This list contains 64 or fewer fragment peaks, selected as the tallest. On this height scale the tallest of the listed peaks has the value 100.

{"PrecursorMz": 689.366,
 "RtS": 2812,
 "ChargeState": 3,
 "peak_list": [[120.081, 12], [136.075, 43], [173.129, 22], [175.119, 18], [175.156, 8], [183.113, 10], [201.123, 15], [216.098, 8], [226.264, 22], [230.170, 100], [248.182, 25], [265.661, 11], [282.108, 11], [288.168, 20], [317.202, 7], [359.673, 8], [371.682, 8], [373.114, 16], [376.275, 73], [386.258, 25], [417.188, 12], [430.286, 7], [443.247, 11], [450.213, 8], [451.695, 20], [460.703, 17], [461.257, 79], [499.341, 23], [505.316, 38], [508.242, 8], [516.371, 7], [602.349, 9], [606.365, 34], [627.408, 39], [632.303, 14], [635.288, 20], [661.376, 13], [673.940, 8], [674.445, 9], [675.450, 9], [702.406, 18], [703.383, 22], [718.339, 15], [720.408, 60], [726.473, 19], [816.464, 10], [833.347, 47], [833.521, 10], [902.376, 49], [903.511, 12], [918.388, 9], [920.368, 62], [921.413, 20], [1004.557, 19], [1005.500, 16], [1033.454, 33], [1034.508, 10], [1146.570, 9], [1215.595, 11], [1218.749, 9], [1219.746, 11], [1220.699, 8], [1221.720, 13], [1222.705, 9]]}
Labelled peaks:
376.275 → y1
505.316 → y2
606.365 → y3
720.408 → y4
461.257 → b3
718.339 → b5
1146.570 → b9
702.406 → y4-H2O
703.383 → y4-NH3
816.464 → y5-NH3
443.247 → b3-H2O
902.376 → b7-H2O
1215.595 → b10-H2O
373.114 → PC(+57.02)D internal
230.170 → intact tag
Proposed peptide: (+229.16)-GSSPC(+57.02)DSLLSLNTEK(+229.16)
Confidence: almost certain
Modified residues: a TMT 6/10/11-plex tag on the N-terminus, carbamidomethylation on C5 and a TMT 6/10/11-plex tag on K15
Molecular formula: C81[13C]8H150N20[15N]2O31S
Theoretical neutral mass: 2065.0767 Da
Explained intensity: 40%
Bonds covered: 7 of 14
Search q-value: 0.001
Neutral mass: 2065.076 Da
Stretches of unproven order: G1-S3, P4-C5, D6-L9, S10-L11

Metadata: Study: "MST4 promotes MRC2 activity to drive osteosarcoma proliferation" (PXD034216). The sample derives from Homo sapiens. The sample: strain: SaOS-2; material: osteosarcoma cells; tmt mix: MST4 overexpression and empty vector control, three replicates each. Proteins were proteolysed with trypsin. Measured on Orbitrap Fusion (HCD).